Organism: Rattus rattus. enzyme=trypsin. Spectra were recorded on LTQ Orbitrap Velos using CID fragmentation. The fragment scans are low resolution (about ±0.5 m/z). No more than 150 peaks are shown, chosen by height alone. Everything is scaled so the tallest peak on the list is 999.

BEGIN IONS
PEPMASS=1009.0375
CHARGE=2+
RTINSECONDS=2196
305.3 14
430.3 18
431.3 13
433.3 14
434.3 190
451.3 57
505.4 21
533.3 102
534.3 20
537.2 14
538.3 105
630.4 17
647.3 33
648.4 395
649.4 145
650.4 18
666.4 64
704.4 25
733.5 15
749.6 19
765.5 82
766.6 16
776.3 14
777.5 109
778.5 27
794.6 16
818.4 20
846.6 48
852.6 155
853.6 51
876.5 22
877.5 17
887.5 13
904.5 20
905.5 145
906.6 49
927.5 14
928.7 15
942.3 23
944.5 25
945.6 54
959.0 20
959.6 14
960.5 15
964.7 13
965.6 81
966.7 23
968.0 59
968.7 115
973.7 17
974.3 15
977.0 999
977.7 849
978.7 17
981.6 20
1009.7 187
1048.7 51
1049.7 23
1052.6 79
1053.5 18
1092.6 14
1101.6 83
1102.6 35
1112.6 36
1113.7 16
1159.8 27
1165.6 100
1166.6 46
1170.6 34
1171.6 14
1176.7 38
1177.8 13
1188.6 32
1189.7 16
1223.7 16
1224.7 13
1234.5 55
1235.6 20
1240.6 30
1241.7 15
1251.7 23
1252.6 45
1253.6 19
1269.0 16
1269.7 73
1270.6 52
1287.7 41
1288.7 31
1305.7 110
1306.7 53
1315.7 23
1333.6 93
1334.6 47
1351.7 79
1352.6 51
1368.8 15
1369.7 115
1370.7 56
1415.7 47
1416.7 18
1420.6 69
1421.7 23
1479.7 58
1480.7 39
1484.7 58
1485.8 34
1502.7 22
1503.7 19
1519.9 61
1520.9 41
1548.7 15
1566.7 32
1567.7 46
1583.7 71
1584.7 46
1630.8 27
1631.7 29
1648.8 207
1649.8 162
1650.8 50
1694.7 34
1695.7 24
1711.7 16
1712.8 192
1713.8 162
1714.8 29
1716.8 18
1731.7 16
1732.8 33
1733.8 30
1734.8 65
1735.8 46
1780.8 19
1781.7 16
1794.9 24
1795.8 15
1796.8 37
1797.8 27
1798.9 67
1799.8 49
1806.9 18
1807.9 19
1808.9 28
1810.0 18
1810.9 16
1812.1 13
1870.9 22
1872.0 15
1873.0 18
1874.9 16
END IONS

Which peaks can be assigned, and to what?
mz,ion
451.3,y1
538.3,y2
666.4,y3
765.5,y4
852.6,y5
965.6,y6
1112.6,y7
1240.6,y8
1369.7,y9
1484.7,y10
434.3,b1
533.3,b2
648.4,b3
777.5,b4
905.5,b5
1052.6,b6
1165.6,b7
1252.6,b8
1351.7,b9
1479.7,b10
1333.6,b9-H2O
505.4,a2
534.3,b2 13C
766.6,y4 13C
778.5,b4 13C
853.6,y5 13C
906.6,b5 13C
966.7,y6 13C
1053.5,b6 13C
1113.7,y7 13C
1166.6,b7 13C
1241.7,y8 13C
1253.6,b8 13C
1352.6,b9 13C
1370.7,y9 13C
1480.7,b10 13C
1485.8,y10 13C

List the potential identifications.
(itraq8)-EVDEQM(ox)LSVQSK(itraq8) (confident)

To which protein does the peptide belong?
Tubulin beta chain (Tubb4a, A6KQR9, Rattus norvegicus), residues 325 to 336.

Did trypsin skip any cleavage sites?
None.